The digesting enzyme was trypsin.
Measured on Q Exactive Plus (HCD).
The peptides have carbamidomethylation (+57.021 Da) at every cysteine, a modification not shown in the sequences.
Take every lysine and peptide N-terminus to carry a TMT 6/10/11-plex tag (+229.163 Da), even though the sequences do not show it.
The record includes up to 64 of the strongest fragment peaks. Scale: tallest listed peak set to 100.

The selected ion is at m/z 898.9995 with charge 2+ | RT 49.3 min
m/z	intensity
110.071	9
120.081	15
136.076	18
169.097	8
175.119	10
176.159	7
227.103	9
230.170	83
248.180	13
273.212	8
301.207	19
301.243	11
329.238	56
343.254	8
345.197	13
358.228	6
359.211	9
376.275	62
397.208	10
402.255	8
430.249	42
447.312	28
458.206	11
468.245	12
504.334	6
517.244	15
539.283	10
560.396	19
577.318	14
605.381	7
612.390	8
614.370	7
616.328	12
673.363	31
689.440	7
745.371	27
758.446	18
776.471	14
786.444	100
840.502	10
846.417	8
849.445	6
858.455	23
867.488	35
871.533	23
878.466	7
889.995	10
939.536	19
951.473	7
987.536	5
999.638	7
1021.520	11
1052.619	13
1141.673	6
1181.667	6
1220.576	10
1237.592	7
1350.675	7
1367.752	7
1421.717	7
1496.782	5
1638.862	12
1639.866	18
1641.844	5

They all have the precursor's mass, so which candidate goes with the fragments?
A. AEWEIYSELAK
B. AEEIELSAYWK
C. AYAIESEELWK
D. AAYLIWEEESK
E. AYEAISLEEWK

It is A, AEWEIYSELAK. The counts of b and y ions that match are 19 for A, 6 for B, 4 for C, 4 for D and 4 for E.

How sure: 99%
Interpreted peaks: 136.076 = immonium Y, 230.170 = intact tag, 273.212 = a1, 301.207 = b1, 376.275 = y1, 402.255 = a2, 430.249 = b2, 447.312 = y2, 560.396 = y3, 616.328 = b3, 689.440 = y4, 745.371 = b4, 776.471 = y5, 858.455 = b5, 889.995 = precursor-18^2, 939.536 = y6, 1021.520 = b6, 1052.619 = y7, 1181.667 = y8, 1237.592 = b8, 1350.675 = b9, 1367.752 = y9, 1421.717 = b10, 1496.782 = y10